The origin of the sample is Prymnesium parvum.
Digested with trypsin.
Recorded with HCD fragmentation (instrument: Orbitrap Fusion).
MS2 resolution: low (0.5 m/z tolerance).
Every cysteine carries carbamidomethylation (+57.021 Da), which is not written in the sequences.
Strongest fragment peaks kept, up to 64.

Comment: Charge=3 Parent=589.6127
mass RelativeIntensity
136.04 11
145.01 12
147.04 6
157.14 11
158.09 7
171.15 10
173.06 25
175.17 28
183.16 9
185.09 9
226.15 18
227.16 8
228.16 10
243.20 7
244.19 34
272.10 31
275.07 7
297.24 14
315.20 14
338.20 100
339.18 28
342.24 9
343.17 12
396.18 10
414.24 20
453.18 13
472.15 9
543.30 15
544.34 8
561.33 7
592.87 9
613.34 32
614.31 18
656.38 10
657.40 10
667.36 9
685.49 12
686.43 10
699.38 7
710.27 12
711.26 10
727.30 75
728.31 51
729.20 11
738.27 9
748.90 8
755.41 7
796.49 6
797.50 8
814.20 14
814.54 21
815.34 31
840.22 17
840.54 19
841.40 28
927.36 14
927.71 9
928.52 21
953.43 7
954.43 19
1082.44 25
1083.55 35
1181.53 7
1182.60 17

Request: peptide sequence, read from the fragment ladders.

Neutral mass 1765.816 Da (precursor m/z 589.6127, 3+).

The y ladder begins at 19.018 (water plus a proton) and is read from the C-terminus:
y1 175.17: +156.15 = R
y2 338.20: +163.03 = Y
y3 453.18: +114.98 = D
y4 613.34: +160.16 = C(+57.02)
y5 727.30: +113.96 = N
y6 840.54: +113.24 = L/I
y7 953.43: +112.89 = L/I
y8 1082.44: +129.01 = E
y9 1181.53: +99.09 = V
From the last y ion up to MH+: 585.29 = a gap of unknown composition

Beginning at a proton (1.007), read the b ions from the N-terminus:
b2 173.06: +172.05 = tentatively A + T, or D + G, order unknown
b3 272.10: +99.04 = V
b(n) 685.49: +413.39 = a gap of unknown composition
b(n) 814.54: +129.05 = E
b(n) 927.36: +112.82 = L/I

The complement of y 1181.53 lies 314.20 from b 272.10: tentatively K/Q + W, order unknown

These steps get as far as [172.05 Da]V[314.20 Da]VELLNCDYR, leaving the gaps open. Read L as L or I.

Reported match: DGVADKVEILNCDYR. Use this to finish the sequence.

- DG: calculated 172.048, observed 172.05
- ADK: calculated 314.159, observed 314.20
Calculated mass 1765.830 Da; observed 1765.816 Da.

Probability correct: 99%
Peak annotations: [(136.04, "Y immonium"), (145.01, "a2"), (157.14, "y1-H2O"), (173.06, "b2"), (175.17, "y1"), (244.19, "a3"), (272.10, "b3"), (315.20, "a4"), (338.20, "y2"), (343.17, "b4 or b7 2+"), (453.18, "y3"), (613.34, "y4"), (667.36, "b7-H2O"), (685.49, "b7"), (710.27, "y5-NH3"), (727.30, "y5"), (796.49, "b8-H2O"), (814.54, "b8"), (840.54, "y6"), (927.36, "b9"), (953.43, "y7"), (1082.44, "y8"), (1181.53, "y9")]